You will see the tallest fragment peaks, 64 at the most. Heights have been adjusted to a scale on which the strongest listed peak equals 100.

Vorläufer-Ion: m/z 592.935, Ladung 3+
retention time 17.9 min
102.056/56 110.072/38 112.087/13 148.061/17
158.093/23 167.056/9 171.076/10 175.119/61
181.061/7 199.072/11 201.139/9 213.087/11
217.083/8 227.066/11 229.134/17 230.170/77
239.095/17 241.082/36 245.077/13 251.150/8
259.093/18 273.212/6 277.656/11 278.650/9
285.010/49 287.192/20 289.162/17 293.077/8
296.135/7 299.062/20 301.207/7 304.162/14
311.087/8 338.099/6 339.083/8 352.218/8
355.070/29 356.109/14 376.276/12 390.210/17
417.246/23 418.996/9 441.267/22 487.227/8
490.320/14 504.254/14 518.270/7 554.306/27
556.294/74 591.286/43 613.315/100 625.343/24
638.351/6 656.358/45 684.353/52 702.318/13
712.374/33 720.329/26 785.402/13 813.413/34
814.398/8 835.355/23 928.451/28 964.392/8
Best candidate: (+229.16)-GPGDGAEEDESNTGGR (confidence 99%)
Mods: a TMT 6/10/11-plex tag on the N-terminus
Calculated monoisotopic mass: 1775.7761 Da
Explained intensity: 51%
Backbone bonds with an ion: 13 of 15
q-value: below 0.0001
Order taken from the database: P2-G3
Fragment matches: y1 (175.119), y3 (289.162), y4 (390.210), y5 (504.254), y6 (591.286), y7 (720.329), y8 (835.355), y9 (964.392), b1 (287.192), b3 (441.267), b4 (556.294), b5 (613.315), b6 (684.353), y1-17 (158.093), y5-17 (487.227), y7-18 (702.318), a6 (656.358), Imm-E (102.056), Imm-R-17 (112.087), intact tag (230.170)

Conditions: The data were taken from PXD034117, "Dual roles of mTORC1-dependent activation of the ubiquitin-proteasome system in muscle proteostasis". The sample derives from Mus musculus. The sample: material: skeletal muscle. Protein digestion was performed with trypsin. The instrument was Q Exactive HF.